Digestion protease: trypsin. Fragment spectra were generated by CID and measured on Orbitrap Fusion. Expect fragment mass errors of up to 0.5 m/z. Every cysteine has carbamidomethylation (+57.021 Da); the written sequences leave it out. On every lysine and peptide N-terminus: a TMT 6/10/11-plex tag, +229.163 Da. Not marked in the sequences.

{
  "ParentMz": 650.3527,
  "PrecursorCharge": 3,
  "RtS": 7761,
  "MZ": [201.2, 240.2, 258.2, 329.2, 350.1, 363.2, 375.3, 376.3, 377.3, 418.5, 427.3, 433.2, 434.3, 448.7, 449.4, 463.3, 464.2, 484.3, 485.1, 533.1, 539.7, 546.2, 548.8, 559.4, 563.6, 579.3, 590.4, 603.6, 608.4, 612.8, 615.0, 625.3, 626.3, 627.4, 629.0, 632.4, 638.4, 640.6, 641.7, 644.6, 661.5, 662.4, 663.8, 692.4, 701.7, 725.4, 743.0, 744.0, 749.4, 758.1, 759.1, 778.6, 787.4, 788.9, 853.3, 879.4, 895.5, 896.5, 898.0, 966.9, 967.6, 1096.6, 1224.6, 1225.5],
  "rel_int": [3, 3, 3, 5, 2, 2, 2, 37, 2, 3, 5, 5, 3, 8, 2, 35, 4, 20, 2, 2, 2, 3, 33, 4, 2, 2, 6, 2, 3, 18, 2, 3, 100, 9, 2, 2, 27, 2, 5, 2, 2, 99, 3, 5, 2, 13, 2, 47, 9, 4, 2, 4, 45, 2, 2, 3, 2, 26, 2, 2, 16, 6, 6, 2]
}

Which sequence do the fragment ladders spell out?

A neutral mass of 1948.036 Da follows from the precursor at m/z 650.3527 with charge 3+.

y ladder as read from the C-terminus, with water plus a proton (19.018) as the base:
y1 376.3: +357.3 = K(+229.16)
y2 463.3: +87.0 = S
y3 626.3: +163.0 = Y
y4 725.4: +99.1 = V
Remainder from the last y ion to MH+: 1223.6 = an unresolved gap

b-ion ladder, read starting at the N-terminus, from a single proton (1.007):
b? 579.3: +578.3 = a gap (could be W + Y, after taking off the terminal +229.16, in either order)
b? 692.4: +113.1 = L/I
b? 749.4: +57.0 = G
b? 896.5: +147.1 = F
b? 967.6: +71.1 = A
b? 1096.6: +129.0 = E
b? 1224.6: +128.0 = Q

Partial sequence: (578.3 Da)LGFAEQVYSK. L stands for leucine or isoleucine, which have the same mass.

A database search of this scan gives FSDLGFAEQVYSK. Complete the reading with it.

The gap of 578.3 is (+229.16)-FSD, calculated 578.290.
Total: 1948.035 Da calculated, 1948.036 Da from the precursor.

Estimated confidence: firm
Marked peaks: {"y3": 626.3, "b10^2+": 662.4, "y1": 376.3, "y2": 463.3, "b8^2+": 548.8, "b6": 896.5, "b7^2+": 484.3, "b9^2+": 612.8, "b7": 967.6, "y4": 725.4, "y3 isotope": 627.4, "b5": 749.4, "b6^2+": 448.7, "b8": 1096.6, "b9": 1224.6, "b4": 692.4, "y5^2+": 427.3, "y3-18": 608.4, "b3": 579.3, "b9 isotope": 1225.5}